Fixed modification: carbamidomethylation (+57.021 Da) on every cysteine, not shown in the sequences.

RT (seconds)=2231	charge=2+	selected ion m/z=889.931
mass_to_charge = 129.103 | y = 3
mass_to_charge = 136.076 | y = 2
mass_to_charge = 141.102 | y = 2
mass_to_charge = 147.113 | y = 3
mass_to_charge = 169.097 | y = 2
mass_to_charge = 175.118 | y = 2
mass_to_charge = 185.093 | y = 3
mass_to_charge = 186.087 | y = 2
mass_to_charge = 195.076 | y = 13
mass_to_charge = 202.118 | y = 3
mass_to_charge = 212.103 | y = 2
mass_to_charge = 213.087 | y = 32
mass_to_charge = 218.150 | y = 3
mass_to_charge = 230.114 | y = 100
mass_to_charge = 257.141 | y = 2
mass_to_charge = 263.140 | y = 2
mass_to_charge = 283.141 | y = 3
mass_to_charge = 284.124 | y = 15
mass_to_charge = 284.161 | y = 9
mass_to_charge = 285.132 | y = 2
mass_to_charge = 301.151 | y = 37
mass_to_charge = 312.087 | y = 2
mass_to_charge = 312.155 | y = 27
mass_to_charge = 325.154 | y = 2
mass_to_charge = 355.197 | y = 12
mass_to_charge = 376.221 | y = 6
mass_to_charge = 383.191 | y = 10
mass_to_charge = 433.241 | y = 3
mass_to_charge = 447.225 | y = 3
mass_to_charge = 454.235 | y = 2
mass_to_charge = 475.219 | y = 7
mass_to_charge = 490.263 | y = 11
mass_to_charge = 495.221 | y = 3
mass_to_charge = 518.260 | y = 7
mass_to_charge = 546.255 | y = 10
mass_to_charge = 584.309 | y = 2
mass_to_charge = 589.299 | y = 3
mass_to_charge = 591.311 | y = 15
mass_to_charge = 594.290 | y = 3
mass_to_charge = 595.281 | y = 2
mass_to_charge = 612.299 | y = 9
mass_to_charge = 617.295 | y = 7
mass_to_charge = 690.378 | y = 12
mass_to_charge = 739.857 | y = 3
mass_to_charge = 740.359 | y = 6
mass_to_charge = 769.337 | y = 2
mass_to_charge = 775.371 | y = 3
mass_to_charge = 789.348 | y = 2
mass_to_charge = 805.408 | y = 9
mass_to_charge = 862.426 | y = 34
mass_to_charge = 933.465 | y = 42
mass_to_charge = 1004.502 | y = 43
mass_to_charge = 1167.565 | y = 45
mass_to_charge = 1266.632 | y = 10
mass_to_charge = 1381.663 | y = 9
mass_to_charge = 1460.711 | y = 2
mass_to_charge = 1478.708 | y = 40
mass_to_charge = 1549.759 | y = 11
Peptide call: TQAPDVYAAGDVTGGGTAK
Estimated confidence: very strong
Mods: none | Elemental formula: C75H119N21O29 | Matched intensity: 88% | From protein: Pyridine nucleotide-disulphide oxidoreductase (MXAN_3962, Q1D5D1) | Protein's organism: Myxococcus xanthus | Order not shown by the fragments: T1-Q2, G16-T17
Peak identities: y1-18 at 129.103, imm. Y at 136.076, internal AP-28 at 141.102, y1 at 147.113, internal AP at 169.097, a2 at 202.118, b2-18 at 212.103, b2-17 at 213.087, y2 at 218.150, b2 at 230.114, internal VY at 263.140, b3-18 at 283.141, b3-17 at 284.124, b3 at 301.151, internal PDV at 312.155, y4 at 376.221, internal APDV at 383.191, y5 at 433.241, internal PDVY at 475.219, y6 at 490.263, b5-18 at 495.221, internal PDVYA at 546.255, y7 at 591.311, b6-18 at 594.290, b6 at 612.299, internal PDVYAA at 617.295, y8 at 690.378, y16(2+) at 739.857, y9 at 805.408, y10 at 862.426, y11 at 933.465, y12 at 1004.502, y13 at 1167.565, y14 at 1266.632, y15 at 1381.663, y16-18 at 1460.711, y16 at 1478.708, y17 at 1549.759

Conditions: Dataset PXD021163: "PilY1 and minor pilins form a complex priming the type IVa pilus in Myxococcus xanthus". Sample species: Myxococcus xanthus DK 1622. The proteins underwent trypsin digestion. Data acquired on Q Exactive.